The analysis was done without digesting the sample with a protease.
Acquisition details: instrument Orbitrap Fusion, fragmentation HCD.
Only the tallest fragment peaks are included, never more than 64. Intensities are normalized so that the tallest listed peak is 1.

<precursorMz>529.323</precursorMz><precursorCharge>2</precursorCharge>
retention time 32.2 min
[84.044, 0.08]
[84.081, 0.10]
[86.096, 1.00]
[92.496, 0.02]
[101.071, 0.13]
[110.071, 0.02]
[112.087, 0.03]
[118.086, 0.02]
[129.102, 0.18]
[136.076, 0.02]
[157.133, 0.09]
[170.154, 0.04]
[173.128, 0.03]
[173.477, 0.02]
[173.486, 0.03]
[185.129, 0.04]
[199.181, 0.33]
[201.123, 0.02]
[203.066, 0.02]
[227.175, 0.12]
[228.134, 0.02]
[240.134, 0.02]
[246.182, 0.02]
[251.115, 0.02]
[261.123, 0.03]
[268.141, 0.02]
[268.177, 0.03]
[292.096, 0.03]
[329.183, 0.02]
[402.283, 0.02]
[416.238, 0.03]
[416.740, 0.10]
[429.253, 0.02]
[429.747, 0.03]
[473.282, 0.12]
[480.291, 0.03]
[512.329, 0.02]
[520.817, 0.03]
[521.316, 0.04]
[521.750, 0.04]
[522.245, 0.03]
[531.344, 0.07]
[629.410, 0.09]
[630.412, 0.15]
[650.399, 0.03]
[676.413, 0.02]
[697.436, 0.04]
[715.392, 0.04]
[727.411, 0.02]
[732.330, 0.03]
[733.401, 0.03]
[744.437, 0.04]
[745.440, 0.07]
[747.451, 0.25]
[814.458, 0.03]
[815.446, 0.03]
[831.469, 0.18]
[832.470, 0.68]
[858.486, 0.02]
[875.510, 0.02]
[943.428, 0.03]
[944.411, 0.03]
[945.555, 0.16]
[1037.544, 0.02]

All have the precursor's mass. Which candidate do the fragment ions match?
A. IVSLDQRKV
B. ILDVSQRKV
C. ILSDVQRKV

Best fit: C
In terms of matched b and y ions, the counts are 3 for A, 6 for B and 8 for C.

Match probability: 99%
Fragment ions: y1 +V 118.086, y2 +K 246.182, y3 +R 402.283, y5 +VQ 629.410, y6 +D 744.437, y7 +S 831.469, y7(2+) 416.238, b2 +IL 227.175, y4-18 512.329, y6-17 727.411, a2 199.181, immonium Q-17 84.044, immonium K-17 84.081, immonium L/I 86.096, immonium Q 101.071, immonium R-17 112.087